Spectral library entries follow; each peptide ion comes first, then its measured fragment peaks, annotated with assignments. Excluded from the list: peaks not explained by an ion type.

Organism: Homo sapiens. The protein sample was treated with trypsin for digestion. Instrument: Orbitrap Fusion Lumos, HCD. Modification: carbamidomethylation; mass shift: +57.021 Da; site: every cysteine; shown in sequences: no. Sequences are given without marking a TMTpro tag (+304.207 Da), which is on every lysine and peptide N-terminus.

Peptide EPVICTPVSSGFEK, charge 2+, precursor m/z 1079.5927
305.214(214) whole tag
406.261(178) a1
434.256(1000) b1
451.319(360) y1
531.309(77) b2
580.362(103) y2
602.382(134) a3
630.377(357) b3
743.461(304) b4
784.451(169) y4
871.487(148) y5
903.490(158) b5
958.515(314) y6
1004.539(184) b6
1070.586(187) prec-18(2+)
1154.635(684) y8
1200.660(81) b8
1255.684(148) y9
1415.713(209) y10
1528.796(134) y11
1724.915(289) y13
Certainty: high

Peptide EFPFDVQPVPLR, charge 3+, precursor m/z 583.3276
120.081(94) immonium F
169.133(53) internal-PV-28
175.119(89) y1
197.128(44) internal-PV
228.134(51) internal-VQ
305.214(53) whole tag
360.155(282) internal-PFD
368.229(89) y3-17
385.255(203) y3
434.256(167) b1
553.330(43) a2
581.325(732) b2
581.376(1000) y5
692.410(85) y6-17
709.435(156) y6
808.503(50) y7
825.446(83) b4
906.506(41) y8-17
923.528(73) y8
940.472(604) b5
1039.542(91) b6
Certainty: high

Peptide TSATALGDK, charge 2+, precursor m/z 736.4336
305.214(321) whole tag
406.262(541) b1
451.320(1000) y1
493.294(151) b2
564.331(244) b3
623.366(727) y3
665.378(508) b4
718.408(194) b5-18
727.425(370) prec-18(2+)
807.488(292) y5
849.499(622) b6
906.520(130) b7
908.537(224) y6
979.573(128) y7
1021.546(755) b8
1066.603(357) y8
Certainty: high

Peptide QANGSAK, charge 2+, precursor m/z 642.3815
305.214(455) whole tag
405.277(336) a1
433.272(1000) b1
451.319(504) y1
476.315(105) a2
504.309(373) b2
522.356(347) y2
609.389(173) y3
618.351(461) b3
633.374(177) prec-18(2+)
633.867(572) prec-17(2+)
666.408(433) y4
762.405(434) b5
780.452(524) y5
833.441(397) b6
851.488(570) y6
Certainty: high